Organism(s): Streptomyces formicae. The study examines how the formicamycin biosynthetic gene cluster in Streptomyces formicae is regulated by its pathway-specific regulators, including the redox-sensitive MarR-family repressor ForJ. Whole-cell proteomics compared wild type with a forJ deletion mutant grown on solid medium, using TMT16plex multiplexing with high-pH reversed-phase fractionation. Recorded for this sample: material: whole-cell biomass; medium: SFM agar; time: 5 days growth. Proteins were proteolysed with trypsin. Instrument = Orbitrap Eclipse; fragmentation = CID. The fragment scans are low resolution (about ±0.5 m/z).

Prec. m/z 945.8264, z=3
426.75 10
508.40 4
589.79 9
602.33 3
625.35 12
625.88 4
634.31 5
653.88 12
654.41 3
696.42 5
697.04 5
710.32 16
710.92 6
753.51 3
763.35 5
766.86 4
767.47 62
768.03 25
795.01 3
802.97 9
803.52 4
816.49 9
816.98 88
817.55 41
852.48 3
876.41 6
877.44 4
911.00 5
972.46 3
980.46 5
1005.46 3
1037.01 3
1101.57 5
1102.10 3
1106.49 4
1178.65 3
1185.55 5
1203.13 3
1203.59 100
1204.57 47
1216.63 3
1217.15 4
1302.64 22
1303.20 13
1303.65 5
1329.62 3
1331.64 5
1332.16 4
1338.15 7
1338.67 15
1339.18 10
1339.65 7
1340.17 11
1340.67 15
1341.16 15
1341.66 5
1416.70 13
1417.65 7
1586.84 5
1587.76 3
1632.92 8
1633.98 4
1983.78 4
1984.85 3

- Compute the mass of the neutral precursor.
  Evaluating 3 × (m/z − 1.00728) gives 2834.457 Da.

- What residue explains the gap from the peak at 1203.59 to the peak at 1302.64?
  Difference 99.05, in line with valine (V) (residue mass 99.07).

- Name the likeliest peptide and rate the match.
  * (tmtpro)-K(tmtpro)DYYAGLNVPTEIETEGDGR [99%]

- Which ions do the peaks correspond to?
  426.75: b(2)++ | 508.40: b(3)++ | 589.79: b(4)++ | 602.33: y(11)++ | 625.35: b(5)++ | 634.31: y(6)+ | 653.88: b(6)++ | 710.32: b(7)++ | 763.35: y(7)+ | 767.47: b(8)++ | 816.98: b(9)++ | 852.48: b(2)+ | 876.41: y(8)+ | 911.00: y(17)++ | 980.46: b(12)++ | 1005.46: y(9)+ | 1037.01: b(13)++ | 1101.57: b(14)++ | 1106.49: y(10)+ | 1178.65: b(4)+ | 1185.55: y(11)-H2O+ | 1203.59: y(11)+ | 1204.57: y(11)+ iso1 | 1216.63: b(16)++ | 1302.64: y(12)+ | 1416.70: y(13)+ | 1417.65: y(13)+ iso1 | 1586.84: y(15)+ | 1587.76: y(15)+ iso1 | 1632.92: b(9)+ | 1633.98: b(9)+ iso1 | 1983.78: y(18)+ | 1984.85: y(18)+ iso1

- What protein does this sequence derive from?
  Aminopeptidase Y (Arg, Lys, Leu preference) (KY5_6276c, A0A291QII5), residues 227 to 246.

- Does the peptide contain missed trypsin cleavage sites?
  The enzyme failed to cut after K1, giving a count of 1.

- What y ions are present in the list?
  y6, y7, y8, y9, y10, y11, y12, y13, y15, y17 and y18.

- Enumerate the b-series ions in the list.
  b2, b3, b4, b5, b6, b7, b8, b9, b12, b13, b14 and b16.